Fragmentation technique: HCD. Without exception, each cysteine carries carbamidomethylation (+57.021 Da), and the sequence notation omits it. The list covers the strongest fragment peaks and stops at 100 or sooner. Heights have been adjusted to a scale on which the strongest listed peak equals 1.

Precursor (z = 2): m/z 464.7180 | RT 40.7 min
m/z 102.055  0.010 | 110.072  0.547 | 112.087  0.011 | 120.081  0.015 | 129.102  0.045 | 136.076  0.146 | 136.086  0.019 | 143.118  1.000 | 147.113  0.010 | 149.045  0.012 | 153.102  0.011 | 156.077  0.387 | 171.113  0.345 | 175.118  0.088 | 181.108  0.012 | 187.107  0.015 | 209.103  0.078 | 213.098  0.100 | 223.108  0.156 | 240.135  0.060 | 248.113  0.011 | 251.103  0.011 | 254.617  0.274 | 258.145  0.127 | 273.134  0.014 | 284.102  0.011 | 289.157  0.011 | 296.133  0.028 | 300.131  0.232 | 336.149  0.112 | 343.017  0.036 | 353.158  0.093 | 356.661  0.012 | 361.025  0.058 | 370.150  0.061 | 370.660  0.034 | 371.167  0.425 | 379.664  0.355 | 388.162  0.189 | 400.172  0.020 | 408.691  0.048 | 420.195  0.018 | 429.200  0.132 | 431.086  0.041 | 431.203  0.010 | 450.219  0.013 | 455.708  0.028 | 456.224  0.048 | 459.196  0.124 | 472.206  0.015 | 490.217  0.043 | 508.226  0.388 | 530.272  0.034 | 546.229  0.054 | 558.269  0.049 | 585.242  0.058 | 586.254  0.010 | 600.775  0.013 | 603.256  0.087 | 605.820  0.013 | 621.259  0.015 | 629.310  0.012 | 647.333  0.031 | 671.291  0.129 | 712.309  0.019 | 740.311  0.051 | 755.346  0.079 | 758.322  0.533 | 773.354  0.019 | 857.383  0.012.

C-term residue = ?
Histidine, H.

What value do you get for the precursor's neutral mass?
(m/z − 1.00728) × 2 = 927.421 Da.

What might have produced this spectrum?
AVSYHASGH
Assignment confidence: 99%
Alternative assignments: n/a

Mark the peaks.
156.077 y1, 213.098 y2, 300.131 y3, 371.167 y4, 508.226 y5, 254.617 y5++, 671.291 y6, 336.149 y6++, 758.322 y7, 379.664 y7++, 857.383 y8, 429.200 y8++, 171.113 b2, 258.145 b3, 558.269 b5, 629.310 b6, 773.354 b8, 353.158 y4-H2O, 490.217 y5-H2O, 740.311 y7-H2O, 370.660 y7-H2O++, 420.195 y8-H2O++, 153.102 b2-H2O, 240.135 b3-H2O, 755.346 b8-H2O, 143.118 a2, 530.272 a5, 455.708 precursor-H2O++, 181.108 internal-HA-CO, 187.107 internal-VS, 209.103 internal-HA, 223.108 internal-SY-CO, 251.103 internal-SY, 370.150 internal-SYH-H2O, 388.162 internal-SYH, 459.196 internal-SYHA, 110.072 H immonium, 136.076 Y immonium

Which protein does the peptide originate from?
Claudin-18 (CLDN18, P56856), residues 208 to 216.